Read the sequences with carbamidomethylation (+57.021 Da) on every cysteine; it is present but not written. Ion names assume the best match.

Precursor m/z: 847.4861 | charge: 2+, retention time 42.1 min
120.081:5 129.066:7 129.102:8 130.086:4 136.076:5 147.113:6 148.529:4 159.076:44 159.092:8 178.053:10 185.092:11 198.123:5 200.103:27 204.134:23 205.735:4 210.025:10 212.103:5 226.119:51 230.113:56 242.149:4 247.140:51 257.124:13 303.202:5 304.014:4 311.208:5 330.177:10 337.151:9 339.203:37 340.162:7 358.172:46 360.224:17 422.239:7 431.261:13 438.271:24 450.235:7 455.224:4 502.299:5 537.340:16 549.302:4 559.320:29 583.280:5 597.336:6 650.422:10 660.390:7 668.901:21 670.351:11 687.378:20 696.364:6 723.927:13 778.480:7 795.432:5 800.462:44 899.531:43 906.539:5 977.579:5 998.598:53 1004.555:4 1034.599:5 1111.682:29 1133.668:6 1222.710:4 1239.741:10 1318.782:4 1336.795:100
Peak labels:
ion	m/z
internal GA	129.066
y1-H2O	129.102
y1-NH3	130.086
y1	147.113
b2	159.076
internal QP-CO	198.123
internal AQ	200.103
y2	204.134
b3-H2O	212.103
internal QP	226.119
b3	230.113
internal QI	242.149
internal GAQ	257.124
y3	303.202
a4	330.177
internal PQI	339.203
b4-H2O	340.162
b4	358.172
y4	360.224
y5	431.261
internal PQIV	438.271
b5	455.224
y6	502.299
internal PQIVV	537.340
y7	559.320
b6	583.280
internal PQIVVL	650.422
y14-NH3^2	660.390
y14^2	668.901
y8-NH3	670.351
y8	687.378
b7	696.364
b8	795.432
y9	800.462
y10	899.531
y11	998.598
y12	1111.682
y13-NH3	1222.710
y13	1239.741
y14	1336.795
Suggested sequence: TGAQPQIVVLQGAAGVGK
Confidence: almost certain, 99%
Next best: none found
PTMs: none; Precursor mass error: +3.2 ppm; Bonds covered: 16 of 17; Protein match: NACHT, LRR and PYD domains-containing protein 14 (NLRP14, Q86W24); Protein positions: 172-189

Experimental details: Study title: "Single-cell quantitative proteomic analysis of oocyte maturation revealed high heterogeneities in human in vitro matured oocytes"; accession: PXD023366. Organism(s): Homo sapiens. Single oocytes lysed in RapiGest, reduced with DTT, alkylated with iodoacetamide, digested with trypsin, desalted on StageTips; label-free LC-MS/MS on a Q Exactive HF. Experimental condition: material: oocyte (single cell); time: metaphase II; treatment: in vitro maturation. Proteolytic enzyme: trypsin. Fragmentation was carried out by HCD, with Q Exactive HF as the instrument.